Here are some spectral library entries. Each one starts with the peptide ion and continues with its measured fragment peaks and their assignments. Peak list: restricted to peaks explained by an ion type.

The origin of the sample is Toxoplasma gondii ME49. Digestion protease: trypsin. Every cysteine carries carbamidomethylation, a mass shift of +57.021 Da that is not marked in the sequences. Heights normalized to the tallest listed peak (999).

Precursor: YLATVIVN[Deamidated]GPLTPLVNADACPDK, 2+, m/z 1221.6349
249.160 / 81 [a2+]
254.150 / 113 [int. ATV-H2O]
268.165 / 72 [int. GPL]
272.162 / 73 [int. ATV]
277.154 / 163 [b2+]
314.204 / 99 [int. TVI]
348.188 / 158 [b3+]
359.192 / 193 [y3+]
385.244 / 149 [int. LATV]
431.229 / 255 [b4-H2O+]
449.235 / 187 [b4+]
519.232 / 75 [y4+]
530.298 / 537 [b5-H2O+]
548.308 / 363 [b5+]
643.381 / 394 [b6-H2O+]
661.391 / 323 [b6+]
705.291 / 127 [y6+]
742.446 / 231 [b7-H2O+]
857.477 / 53 [b8-H2O+]
875.486 / 67 [b8+]
890.369 / 190 [y8+]
914.500 / 86 [b9-H2O+]
932.503 / 85 [b9+]
1199.575 / 654 [y11+]
1213.113 / 89 [parent-NH3++]
1300.624 / 114 [y12+]
1301.623 / 175 [y12+ iso1]
1510.759 / 429 [y14+]
1511.764 / 598 [y14+ iso1]
1567.783 / 372 [y15+]
1568.777 / 690 [y15+ iso1]
1665.788 / 56 [y16-NH3+]
1682.803 / 500 [y16+]
1683.808 / 999 [y16+ iso1]
ID confidence: firm